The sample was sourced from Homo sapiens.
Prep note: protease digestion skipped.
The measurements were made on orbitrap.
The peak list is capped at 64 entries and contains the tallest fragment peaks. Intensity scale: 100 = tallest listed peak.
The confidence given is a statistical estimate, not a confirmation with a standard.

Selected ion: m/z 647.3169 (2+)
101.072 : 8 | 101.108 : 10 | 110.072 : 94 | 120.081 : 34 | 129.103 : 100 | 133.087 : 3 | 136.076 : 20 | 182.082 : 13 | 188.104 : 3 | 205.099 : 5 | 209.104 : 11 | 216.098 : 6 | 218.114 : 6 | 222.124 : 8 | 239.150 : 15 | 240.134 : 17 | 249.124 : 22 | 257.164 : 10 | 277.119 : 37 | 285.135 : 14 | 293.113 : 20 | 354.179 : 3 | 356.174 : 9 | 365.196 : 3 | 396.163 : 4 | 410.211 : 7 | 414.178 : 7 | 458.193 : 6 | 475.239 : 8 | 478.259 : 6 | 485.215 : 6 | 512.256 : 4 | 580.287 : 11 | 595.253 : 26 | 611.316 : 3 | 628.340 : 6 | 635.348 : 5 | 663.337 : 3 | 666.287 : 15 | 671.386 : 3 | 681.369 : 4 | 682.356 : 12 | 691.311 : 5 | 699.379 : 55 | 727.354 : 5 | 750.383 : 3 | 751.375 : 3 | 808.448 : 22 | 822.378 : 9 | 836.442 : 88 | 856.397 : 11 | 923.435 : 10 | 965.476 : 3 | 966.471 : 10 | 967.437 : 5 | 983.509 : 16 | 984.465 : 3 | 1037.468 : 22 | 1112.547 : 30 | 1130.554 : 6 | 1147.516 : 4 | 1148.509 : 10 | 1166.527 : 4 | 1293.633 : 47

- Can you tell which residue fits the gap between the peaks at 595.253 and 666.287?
  They sit 71.034 apart, and that matches alanine (A) (residue mass 71.037).

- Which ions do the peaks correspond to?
  182.08 = y1 | 458.19 = y3 | 595.25 = y4 | 666.29 = y5 | 822.38 = y7 | 923.44 = y8 | 1037.47 = y9 | 257.16 = b2 | 628.34 = b6 | 699.38 = b7 | 836.44 = b8 | 983.51 = b9 | 1112.55 = b10 | 293.11 = y2-H2O | 1147.52 = y10-H2O | 1148.51 = y10-NH3 | 239.15 = b2-H2O | 240.13 = b2-NH3 | 354.18 = b3-NH3 | 512.26 = b5-NH3 | 611.32 = b6-NH3 | 681.37 = b7-H2O | 682.36 = b7-NH3 | 410.21 = b8-NH3 2+ | 966.47 = b9-NH3 | 101.11 = a1 | 671.39 = a7 | 808.45 = a8 | 1293.63 = precursor | 188.10 = int NT-CO | 209.10 = int AH | 216.10 = int NT | 249.12 = int FE-CO | 277.12 = int FE | 285.14 = int HF | 356.17 = int AHF | 365.20 = int GVAH | 414.18 = int HFE | 485.22 = int AHFE | 101.07 = Q immonium | 110.07 = H immonium | 120.08 = F immonium | 136.08 = Y immonium

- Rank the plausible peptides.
  KQNTGVAHFEY (confidence 0.99)